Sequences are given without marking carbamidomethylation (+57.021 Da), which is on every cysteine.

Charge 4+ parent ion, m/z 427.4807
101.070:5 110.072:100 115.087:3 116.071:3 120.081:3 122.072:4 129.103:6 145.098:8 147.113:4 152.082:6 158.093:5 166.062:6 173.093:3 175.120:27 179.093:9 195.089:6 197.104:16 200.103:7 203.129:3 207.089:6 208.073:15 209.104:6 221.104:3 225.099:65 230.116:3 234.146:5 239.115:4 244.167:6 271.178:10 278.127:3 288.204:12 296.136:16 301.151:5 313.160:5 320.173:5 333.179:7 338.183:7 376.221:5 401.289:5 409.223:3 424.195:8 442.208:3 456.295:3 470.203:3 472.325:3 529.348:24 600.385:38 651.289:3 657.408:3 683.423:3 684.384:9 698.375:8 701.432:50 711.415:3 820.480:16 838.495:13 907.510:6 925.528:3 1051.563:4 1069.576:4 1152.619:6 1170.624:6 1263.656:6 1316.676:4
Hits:
  ISHAQTGSSHTAGAILR	very strong, 99%
Elemental formula: C71H119N25O24 | Precursor mass error: +4.5 ppm | Explained intensity: 79% | Backbone bonds with an ion: 13 of 16 | Order not fixed by the main ion series: I1-H3, G7-S8
Interpreted peaks:
101.070 5 imm. Q
110.072 100 imm. H
115.087 3 ?
116.071 3 ?
120.081 3 ?
122.072 4 ?
129.103 6 ?
145.098 8 TA-CO internal
147.113 4 ?
152.082 6 ?
158.093 5 y1-NH3
166.062 6 ?
173.093 3 TA internal
175.120 27 y1
179.093 9 ?
195.089 6 ?
197.104 16 SH-CO internal
200.103 7 AQ internal
203.129 3 ?
207.089 6 SH-H2O internal
208.073 15 ?
209.104 6 HA internal
221.104 3 HT-H2O internal
225.099 65 SH internal
230.116 3 QT internal
234.146 5 ?
239.115 4 HT internal
244.167 6 ?
271.178 10 y2-NH3
278.127 3 SHA-H2O internal
288.204 12 y2
296.136 16 SHA internal
301.151 5 AQT internal
313.160 5 ?
320.173 5 b3-H2O
333.179 7 ?
338.183 7 b3
376.221 5 ?
401.289 5 y3
409.223 3 b4
424.195 8 SHAQ internal
442.208 3 ?
456.295 3 ?
470.203 3 ?
472.325 3 y4
529.348 24 y5
600.385 38 y6
651.289 3 ?
657.408 3 ?
683.423 3 y7-H2O
684.384 9 ?
698.375 8 ?
701.432 50 y7
711.415 3 ?
820.480 16 y8-H2O
838.495 13 y8
907.510 6 y9-H2O
925.528 3 y9
1051.563 4 y11-H2O
1069.576 4 y11
1152.619 6 y12-H2O
1170.624 6 y12
1263.656 6 ?
1316.676 4 ?

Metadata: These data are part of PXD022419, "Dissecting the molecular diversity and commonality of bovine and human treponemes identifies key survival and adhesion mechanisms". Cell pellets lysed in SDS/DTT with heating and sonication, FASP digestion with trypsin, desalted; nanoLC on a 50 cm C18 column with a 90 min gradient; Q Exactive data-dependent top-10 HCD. Recorded for this sample: material: cell pellet. The protease used was trypsin. Acquisition instrument: Q Exactive.